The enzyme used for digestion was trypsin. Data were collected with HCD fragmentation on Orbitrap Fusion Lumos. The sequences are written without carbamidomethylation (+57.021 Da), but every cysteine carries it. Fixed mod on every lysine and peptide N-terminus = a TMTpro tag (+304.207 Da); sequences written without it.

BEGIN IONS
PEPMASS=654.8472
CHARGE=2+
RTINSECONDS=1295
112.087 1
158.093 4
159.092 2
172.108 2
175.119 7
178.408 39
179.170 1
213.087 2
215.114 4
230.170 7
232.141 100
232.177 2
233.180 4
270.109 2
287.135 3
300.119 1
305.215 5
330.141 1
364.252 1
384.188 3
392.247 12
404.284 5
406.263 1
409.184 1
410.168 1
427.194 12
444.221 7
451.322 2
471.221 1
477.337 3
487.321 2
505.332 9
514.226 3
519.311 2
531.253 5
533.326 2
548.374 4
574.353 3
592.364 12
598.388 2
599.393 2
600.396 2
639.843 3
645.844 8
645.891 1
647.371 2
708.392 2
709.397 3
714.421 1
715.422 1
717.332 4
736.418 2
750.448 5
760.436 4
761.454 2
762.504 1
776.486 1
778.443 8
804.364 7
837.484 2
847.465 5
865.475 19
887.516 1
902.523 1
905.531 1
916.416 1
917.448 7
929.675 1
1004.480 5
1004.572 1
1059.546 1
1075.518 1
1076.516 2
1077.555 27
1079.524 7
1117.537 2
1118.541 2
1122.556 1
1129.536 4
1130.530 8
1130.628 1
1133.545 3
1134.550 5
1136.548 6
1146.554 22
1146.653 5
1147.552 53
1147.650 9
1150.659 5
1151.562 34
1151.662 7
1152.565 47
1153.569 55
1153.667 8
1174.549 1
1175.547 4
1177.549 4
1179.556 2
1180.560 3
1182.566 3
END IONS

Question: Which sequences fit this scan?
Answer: SISWSPDGR
Probability: 99%
Runners-up: none

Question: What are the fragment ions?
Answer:
y1	175.12
y2	232.14
y4	444.22
y5	531.25
y6	717.33
y7	804.36
y8	917.45
b1	392.25
b2	505.33
b3	592.36
b4	778.44
b5	865.48
b7	1077.56
y1-NH3	158.09
y2-NH3	215.11
y3-NH3	330.14
y4-NH3	427.19
y5-NH3	514.23
b2-H2O	487.32
b3-H2O	574.35
b4-H2O	760.44
b5-H2O	847.47
b7-H2O	1059.55
a1	364.25
a2	477.34
a4	750.45
a5	837.48
prec-H2O²⁺	645.84
PDG internal	270.11
SPD internal	300.12
imm(R-NH3)	112.09
imm(W)	159.09
cleaved tag	305.22

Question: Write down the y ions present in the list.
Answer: y1, y2, y4, y5, y6, y7 and y8.

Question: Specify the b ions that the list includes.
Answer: b1, b2, b3, b4, b5 and b7.

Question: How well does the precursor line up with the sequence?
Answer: +0.3 ppm, based on a calculated m/z of 654.8470.